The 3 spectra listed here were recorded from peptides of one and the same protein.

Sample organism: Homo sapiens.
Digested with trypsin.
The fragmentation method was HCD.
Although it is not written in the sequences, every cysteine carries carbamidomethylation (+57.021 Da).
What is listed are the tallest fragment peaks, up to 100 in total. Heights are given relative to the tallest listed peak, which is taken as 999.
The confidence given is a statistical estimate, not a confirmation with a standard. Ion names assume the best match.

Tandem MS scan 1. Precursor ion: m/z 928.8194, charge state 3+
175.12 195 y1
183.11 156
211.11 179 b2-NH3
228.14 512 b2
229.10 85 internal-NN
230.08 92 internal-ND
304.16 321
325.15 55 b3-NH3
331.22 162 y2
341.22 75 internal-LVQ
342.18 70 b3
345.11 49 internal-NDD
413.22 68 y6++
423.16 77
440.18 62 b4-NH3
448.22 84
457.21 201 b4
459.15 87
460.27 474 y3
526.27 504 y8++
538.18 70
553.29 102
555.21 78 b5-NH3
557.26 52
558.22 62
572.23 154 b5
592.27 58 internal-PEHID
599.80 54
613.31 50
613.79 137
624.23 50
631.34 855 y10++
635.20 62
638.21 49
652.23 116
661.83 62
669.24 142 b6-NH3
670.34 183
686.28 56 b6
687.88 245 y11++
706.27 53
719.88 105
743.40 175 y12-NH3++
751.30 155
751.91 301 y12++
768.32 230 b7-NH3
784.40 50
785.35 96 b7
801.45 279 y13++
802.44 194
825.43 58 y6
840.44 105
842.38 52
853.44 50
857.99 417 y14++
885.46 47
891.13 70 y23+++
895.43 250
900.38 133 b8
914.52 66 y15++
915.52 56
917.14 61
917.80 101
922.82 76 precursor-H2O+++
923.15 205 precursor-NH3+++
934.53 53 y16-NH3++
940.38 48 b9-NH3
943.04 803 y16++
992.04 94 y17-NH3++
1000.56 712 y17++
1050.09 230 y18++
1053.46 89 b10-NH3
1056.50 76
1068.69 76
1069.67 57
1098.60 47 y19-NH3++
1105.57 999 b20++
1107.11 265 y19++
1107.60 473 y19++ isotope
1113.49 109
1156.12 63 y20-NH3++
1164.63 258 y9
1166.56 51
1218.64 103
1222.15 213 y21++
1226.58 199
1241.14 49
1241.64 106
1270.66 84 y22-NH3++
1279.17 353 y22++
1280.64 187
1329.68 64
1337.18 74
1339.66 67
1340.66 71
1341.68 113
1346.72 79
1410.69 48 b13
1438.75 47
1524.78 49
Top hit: LNNDDNVDGLLVQLPLPEHIDERR
Posterior probability: 0.99

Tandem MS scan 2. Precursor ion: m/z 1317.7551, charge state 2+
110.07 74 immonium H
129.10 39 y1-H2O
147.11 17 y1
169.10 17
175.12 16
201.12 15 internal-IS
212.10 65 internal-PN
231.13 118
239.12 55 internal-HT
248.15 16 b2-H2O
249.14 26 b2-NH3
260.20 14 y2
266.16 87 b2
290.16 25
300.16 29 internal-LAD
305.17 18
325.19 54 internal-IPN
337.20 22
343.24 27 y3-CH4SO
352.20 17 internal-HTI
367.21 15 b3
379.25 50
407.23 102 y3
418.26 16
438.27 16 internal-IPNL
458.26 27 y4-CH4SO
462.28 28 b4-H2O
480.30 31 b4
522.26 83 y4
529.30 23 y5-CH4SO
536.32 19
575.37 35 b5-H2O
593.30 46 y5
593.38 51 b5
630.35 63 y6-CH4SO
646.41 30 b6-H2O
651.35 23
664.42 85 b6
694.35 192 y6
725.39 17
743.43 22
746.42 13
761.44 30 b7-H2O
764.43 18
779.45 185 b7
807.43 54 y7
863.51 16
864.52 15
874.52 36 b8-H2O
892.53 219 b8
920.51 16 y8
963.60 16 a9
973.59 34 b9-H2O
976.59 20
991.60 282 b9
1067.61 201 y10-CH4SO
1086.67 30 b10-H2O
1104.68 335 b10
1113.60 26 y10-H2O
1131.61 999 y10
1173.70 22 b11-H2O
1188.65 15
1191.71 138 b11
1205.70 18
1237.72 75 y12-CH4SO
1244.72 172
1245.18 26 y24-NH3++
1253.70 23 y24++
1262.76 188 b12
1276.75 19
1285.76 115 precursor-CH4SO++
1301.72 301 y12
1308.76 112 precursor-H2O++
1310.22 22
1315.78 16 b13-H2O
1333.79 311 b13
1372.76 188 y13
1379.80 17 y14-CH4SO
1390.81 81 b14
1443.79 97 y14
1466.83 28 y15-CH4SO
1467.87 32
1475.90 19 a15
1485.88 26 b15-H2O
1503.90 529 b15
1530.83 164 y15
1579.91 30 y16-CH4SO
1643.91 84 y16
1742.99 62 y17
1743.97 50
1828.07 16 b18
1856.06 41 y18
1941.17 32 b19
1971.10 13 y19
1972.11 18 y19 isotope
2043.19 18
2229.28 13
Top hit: KHTILADIVISAAGIPNLITADM[Oxidation]IK
Posterior probability: 0.99

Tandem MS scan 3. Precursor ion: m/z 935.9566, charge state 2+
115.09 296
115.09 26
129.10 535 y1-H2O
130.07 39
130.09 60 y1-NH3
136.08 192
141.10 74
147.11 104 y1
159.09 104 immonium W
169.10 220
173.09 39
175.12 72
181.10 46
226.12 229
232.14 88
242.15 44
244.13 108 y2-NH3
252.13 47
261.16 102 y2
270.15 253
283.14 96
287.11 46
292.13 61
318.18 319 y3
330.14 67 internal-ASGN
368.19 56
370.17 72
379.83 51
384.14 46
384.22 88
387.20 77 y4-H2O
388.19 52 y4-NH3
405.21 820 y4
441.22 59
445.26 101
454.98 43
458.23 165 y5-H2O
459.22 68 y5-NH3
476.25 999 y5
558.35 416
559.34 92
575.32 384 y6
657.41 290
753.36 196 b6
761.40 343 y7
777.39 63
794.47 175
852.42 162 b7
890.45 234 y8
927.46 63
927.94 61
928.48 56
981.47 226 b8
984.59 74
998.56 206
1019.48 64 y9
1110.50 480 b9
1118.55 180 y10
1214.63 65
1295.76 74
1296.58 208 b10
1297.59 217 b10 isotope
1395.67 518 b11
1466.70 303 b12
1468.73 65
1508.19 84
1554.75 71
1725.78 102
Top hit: [Gln->pyro-Glu]-QEVRQEVEEWVASGNK
Posterior probability: 0.99

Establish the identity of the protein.
Bifunctional methylenetetrahydrofolate dehydrogenase/cyclohydrolase, mitochondrial (MTHFD2, P13995).

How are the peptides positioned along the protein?
QEVRQEVEEWVASGNK (51-66), LNNDDNVDGLLVQLPLPEHIDERR (120-143), KHTILADIVISAAGIPNLITADMIK (242-266).

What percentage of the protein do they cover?
That is 65 of 350 residues, so 19%.